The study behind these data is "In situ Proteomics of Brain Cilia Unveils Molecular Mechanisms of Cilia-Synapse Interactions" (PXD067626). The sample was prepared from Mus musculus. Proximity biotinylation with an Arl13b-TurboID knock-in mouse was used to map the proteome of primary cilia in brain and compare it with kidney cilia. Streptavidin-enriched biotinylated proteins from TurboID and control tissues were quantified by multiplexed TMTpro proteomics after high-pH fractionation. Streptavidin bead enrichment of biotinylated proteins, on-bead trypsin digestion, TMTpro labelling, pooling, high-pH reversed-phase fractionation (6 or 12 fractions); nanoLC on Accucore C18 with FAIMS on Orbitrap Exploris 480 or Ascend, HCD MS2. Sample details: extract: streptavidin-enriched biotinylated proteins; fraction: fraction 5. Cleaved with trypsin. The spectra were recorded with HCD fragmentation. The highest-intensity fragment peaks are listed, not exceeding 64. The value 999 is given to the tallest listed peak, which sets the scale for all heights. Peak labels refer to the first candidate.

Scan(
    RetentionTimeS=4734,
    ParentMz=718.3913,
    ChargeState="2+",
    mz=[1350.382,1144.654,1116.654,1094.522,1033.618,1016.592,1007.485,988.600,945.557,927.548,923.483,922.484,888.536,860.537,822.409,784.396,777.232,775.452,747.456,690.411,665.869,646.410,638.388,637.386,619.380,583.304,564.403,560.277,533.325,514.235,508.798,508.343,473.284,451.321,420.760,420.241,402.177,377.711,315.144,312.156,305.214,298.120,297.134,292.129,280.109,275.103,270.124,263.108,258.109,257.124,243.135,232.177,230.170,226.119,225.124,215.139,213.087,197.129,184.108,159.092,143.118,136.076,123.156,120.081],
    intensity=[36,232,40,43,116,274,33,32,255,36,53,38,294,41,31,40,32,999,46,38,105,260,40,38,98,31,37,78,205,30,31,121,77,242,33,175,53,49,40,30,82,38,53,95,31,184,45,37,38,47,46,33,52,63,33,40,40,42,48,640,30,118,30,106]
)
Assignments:
775.452: b4
159.092: W immonium
888.536: b5
1016.592: b7
646.410: b3
945.557: b6
1144.654: b8
533.325: b2
420.241: b1
292.129: y2
305.214: tag ion
402.177: y3-H2O
257.124: int(GAQ)
747.456: a4
243.135: int(LE)
860.537: a5
1116.654: a8
215.139: int(LE-CO)
315.144: int(QW)
927.548: b6-H2O
225.124: int(LE-H2O)
988.600: a7
Peptide: (tmtpro)-DILEIGAQWS [near certain, 99%]
Modified residues: a TMTpro tag on the N-terminus
Calculated monoisotopic mass: 1434.7679 Da
Precursor error: +0.1 ppm
Taxon: Mus musculus
Precursor neutral mass: 1434.768 Da